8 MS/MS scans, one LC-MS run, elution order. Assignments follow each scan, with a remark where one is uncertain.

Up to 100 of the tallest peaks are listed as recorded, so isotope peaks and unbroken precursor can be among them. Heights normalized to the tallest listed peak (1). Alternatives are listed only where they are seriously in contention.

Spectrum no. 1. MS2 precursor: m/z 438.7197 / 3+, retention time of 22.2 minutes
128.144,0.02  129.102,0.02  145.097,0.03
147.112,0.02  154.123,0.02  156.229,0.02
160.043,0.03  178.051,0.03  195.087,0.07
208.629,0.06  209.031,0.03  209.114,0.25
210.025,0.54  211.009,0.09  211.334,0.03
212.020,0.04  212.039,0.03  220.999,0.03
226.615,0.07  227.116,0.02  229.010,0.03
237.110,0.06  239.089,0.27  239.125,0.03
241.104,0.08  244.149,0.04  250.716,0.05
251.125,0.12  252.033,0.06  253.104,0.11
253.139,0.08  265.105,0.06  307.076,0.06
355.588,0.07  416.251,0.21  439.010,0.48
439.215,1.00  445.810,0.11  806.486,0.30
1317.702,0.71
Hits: none found

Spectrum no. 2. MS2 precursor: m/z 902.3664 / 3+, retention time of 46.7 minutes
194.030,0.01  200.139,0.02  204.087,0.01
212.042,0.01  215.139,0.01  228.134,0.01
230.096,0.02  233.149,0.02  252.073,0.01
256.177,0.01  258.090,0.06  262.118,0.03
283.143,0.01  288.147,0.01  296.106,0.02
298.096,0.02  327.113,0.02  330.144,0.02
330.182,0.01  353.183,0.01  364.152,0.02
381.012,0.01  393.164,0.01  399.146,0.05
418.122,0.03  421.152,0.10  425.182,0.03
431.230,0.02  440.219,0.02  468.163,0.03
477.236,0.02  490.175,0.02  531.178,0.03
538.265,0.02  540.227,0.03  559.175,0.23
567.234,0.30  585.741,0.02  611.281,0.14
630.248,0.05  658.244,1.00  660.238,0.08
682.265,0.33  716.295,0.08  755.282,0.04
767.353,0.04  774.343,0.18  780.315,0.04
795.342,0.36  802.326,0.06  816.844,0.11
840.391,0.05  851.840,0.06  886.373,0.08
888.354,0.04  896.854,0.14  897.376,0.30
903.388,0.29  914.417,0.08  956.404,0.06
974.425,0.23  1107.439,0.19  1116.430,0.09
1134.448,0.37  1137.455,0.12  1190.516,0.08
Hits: not identified

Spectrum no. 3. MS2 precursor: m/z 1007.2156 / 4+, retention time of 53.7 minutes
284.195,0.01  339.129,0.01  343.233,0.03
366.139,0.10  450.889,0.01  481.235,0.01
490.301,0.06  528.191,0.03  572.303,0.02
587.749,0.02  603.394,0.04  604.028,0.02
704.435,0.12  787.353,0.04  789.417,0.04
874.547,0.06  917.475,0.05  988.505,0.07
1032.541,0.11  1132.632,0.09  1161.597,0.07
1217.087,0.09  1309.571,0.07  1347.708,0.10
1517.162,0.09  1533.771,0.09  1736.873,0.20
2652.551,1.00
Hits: none found

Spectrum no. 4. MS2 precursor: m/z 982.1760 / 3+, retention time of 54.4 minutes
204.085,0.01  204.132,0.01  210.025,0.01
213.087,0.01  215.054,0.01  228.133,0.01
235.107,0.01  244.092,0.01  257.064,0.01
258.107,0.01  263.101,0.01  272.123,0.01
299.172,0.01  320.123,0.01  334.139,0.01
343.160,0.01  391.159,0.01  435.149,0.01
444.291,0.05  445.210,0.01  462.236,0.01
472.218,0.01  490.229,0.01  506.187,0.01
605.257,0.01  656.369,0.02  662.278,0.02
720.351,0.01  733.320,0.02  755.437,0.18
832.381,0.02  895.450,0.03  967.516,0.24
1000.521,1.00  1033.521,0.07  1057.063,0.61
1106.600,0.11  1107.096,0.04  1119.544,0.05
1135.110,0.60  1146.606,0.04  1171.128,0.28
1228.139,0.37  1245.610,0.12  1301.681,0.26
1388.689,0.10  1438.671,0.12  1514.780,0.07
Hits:
1. AVGDFDAGVIPISYTTVRDPDVPDVAVR	fairly high
PTMs: none | Taxon: Clavibacter nebraskensis
Fragment ions:
213.087,int(DP)
228.133,b(3)
235.107,int(DF-CO)
244.092,int(DAG)
263.101,int(DF)
272.123,int(VGD)
320.123,int(GDF)
334.139,int(FDA)
343.160,b(4)
391.159,int(FDAG)
435.149,int(GDFD)
444.291,y(4)
462.236,a(5)
472.218,b(5)-H2O
490.229,b(5)
605.257,b(6)
656.369,y(6)
755.437,y(7)
832.381,b(9)
895.450,y(16)^2
967.516,y(9)
1000.521,y(18)^2
1057.063,y(19)^2
1106.600,y(20)^2
1107.096,y(20)^2+i
1135.110,y(21)^2
1228.139,y(23)^2
1301.681,y(24)^2

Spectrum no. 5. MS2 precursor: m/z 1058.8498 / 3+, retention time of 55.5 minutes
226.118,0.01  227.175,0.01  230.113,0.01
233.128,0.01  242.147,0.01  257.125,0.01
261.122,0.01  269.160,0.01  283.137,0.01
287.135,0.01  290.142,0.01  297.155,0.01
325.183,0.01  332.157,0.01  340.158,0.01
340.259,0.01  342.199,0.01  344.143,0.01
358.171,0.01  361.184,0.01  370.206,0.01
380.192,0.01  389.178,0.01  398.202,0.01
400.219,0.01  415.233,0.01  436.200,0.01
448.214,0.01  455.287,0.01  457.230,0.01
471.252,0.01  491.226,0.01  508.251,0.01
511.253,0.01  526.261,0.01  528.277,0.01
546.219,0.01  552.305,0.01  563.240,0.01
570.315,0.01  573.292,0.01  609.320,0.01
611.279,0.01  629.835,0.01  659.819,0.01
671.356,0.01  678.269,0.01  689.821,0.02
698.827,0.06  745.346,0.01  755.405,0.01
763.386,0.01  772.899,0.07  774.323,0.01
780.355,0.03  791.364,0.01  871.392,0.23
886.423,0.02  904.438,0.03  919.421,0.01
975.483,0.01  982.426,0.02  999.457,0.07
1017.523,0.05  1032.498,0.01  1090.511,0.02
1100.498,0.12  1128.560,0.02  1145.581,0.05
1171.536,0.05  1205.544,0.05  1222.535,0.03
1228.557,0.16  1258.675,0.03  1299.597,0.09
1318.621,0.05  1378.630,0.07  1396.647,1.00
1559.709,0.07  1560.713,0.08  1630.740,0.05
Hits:
1. LLLDDGYNIQLTNAAYPAGATQPYYSADR	high
PTMs: none | Taxon: Clavibacter nebraskensis
Fragment ions:
226.118,int(QP)
227.175,b(2)
230.113,int(TQ)
233.128,int(YP-CO)
257.125,int(NAA)
261.122,int(YP)
287.135,int(TNA)
290.142,y(2)
297.155,int(PAGA)
332.157,int(AYP)
340.259,b(3)
342.199,int(LLD)
344.143,int(LDD)
358.171,int(TNAA)
361.184,y(3)
389.178,int(QPY)
398.202,int(ATQP)
400.219,int(LTNA)
436.200,y(7)^2
448.214,y(4)
455.287,b(4)
457.230,int(LLDD)
491.226,y(8)-H2O^2
526.261,int(PAGATQ)
552.305,b(5)-H2O
570.315,b(5)
609.320,b(6)-H2O
611.279,y(5)
689.821,y(13)-H2O^2
698.827,y(13)^2
780.355,y(14)^2
871.392,y(7)
886.423,b(8)-H2O
904.438,b(8)
982.426,y(8)-NH3
999.457,y(8)
1017.523,b(9)
1100.498,y(9)
1128.560,b(10)-NH3
1145.581,b(10)
1171.536,y(10)
1228.557,y(11)
1258.675,b(11)
1299.597,y(12)
1378.630,y(13)-H2O
1396.647,y(13)
1559.709,y(14)
1560.713,y(14)+i
1630.740,y(15)

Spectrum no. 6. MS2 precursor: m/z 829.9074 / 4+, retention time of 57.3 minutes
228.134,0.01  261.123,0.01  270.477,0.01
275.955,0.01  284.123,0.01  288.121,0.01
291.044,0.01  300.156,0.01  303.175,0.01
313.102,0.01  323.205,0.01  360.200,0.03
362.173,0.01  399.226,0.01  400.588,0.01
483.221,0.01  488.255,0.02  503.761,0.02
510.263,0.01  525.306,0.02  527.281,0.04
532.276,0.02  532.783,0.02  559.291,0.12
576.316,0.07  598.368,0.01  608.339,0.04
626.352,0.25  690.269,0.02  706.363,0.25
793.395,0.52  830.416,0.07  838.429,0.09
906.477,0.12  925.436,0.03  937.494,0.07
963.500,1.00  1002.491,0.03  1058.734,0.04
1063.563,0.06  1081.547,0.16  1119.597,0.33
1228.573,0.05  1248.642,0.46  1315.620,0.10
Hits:
1. TPTVQVPDVSGM[Oxidation]SPADAQSAIEGVGLSFAQGGAR	fairly high
PTMs: oxidation on M12 | Taxon: Clavibacter nebraskensis
Fragment ions:
228.134,int(VQ)
284.123,int(PAD)
300.156,b(3)
303.175,y(3)
360.200,y(4)
399.226,b(4)
483.221,int(PADAQ)
488.255,y(5)
510.263,b(5)-NH3
525.306,int(PTVQV)
527.281,b(5)
559.291,y(6)
608.339,b(6)-H2O
626.352,b(6)
706.363,y(7)
793.395,y(8)
838.429,b(8)
906.477,y(9)
937.494,b(9)
963.500,y(10)
1081.547,b(11)
1119.597,y(12)
1228.573,b(12)
1248.642,y(13)
1315.620,b(13)

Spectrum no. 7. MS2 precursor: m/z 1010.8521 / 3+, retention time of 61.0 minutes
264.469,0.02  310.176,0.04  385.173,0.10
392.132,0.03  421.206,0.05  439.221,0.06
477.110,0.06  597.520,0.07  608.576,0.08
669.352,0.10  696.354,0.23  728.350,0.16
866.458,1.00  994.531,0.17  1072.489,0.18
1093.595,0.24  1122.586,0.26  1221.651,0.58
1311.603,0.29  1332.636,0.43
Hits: no confident match

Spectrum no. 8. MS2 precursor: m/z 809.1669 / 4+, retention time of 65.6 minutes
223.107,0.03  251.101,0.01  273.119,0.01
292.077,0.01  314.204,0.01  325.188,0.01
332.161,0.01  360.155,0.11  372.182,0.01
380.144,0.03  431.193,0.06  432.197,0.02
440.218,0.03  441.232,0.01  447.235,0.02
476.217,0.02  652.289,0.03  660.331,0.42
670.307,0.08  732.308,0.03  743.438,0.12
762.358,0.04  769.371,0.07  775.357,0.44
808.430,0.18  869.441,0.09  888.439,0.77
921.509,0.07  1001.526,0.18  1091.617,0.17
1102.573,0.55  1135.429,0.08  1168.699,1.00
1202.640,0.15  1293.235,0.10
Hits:
1. SYELSSLLVSNAPVQDTEVVTLIDGEEVAR	low
Fragment ions:
223.107,a(2)
251.101,b(2)
273.119,int(SNA)
314.204,int(SLL)
325.188,int(PVQ)
380.144,b(3)
660.331,y(6)
670.307,int(PVQDTE)
762.358,b(7)-H2O
775.357,y(7)
888.439,y(8)
1001.526,y(9)
1102.573,y(10)

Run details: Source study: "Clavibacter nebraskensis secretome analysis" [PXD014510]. The sample analysed here came from Clavibacter nebraskensis NCPPB 2581. Secretomes of a highly aggressive and a weakly aggressive Clavibacter nebraskensis strain were compared after growth in host (corn) and non-host (tomato) xylem sap. The design crosses two strains with two xylem sap media, with biological replicates, analysed by bottom-up proteomics. The sample: material: bacterial secretome; strain: DOAB232 (weakly aggressive); medium: tomato xylem sap (non-host). Proteolytic enzyme: trypsin. Analysis was carried out on Q Exactive.